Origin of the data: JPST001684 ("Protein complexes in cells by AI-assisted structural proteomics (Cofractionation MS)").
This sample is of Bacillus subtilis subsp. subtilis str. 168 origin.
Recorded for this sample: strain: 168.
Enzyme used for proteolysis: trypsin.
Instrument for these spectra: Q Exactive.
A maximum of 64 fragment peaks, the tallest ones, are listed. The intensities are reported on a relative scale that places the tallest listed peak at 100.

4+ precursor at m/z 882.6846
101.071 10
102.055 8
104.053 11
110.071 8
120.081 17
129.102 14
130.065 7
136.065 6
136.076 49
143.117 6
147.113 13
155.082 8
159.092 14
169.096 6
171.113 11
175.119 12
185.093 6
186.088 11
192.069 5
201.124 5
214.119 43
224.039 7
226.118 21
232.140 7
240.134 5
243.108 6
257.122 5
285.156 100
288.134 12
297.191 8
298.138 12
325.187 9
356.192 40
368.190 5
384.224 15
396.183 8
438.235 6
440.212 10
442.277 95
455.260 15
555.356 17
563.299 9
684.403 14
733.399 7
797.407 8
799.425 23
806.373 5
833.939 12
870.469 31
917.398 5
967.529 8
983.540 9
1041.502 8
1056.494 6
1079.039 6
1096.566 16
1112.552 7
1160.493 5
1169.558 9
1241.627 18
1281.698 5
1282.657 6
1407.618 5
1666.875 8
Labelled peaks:
| m/z | ion |
|---|---|
| 175.12 | y1 +R |
| 232.14 | y2 +G |
| 442.28 | y4 +PI |
| 555.36 | y5 +I |
| 684.40 | y6 +E |
| 799.43 | y7 +D |
| 870.47 | y8 +A |
| 983.54 | y9 +I |
| 1241.63 | y11 +EE |
| 1666.88 | y15 |
| 833.94 | y15++ |
| 1079.04 | y19++ |
| 214.12 | b2 +VN |
| 285.16 | b3 +A |
| 384.22 | b4 +V |
| 455.26 | b5 +A |
| 438.24 | b5-NH3 |
| 143.12 | int. AV-CO |
| 155.08 | int. PG |
| 169.10 | int. AP |
| 171.11 | int. AV |
| 186.09 | int. NA |
| 226.12 | int. APG |
| 243.11 | int. NQ |
| 298.14 | int. PAE |
| 325.19 | int. VAPG |
| 356.19 | int. NAVA |
| 440.21 | int. PGAVD |
| 101.07 | imm Q |
| 102.06 | imm E |
| 104.05 | imm M |
| 120.08 | imm F |
Likeliest peptide: VNAVAPGAVDTNMMNQFTPAEKEEIADEIPIGR
P(correct): 90%
Molecular formula: C151H243N41O52S2
Theoretical neutral mass: 3526.7072 Da
Backbone bonds with an ion: 15 of 32
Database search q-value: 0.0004
Protein match: Uncharacterized oxidoreductase YmfI (ymfI, O31767)
Measured neutral mass: 3526.709 Da
Residues whose order the peaks leave open: V1-N2, P6-M14, N15-T18, P19-K22, P30-I31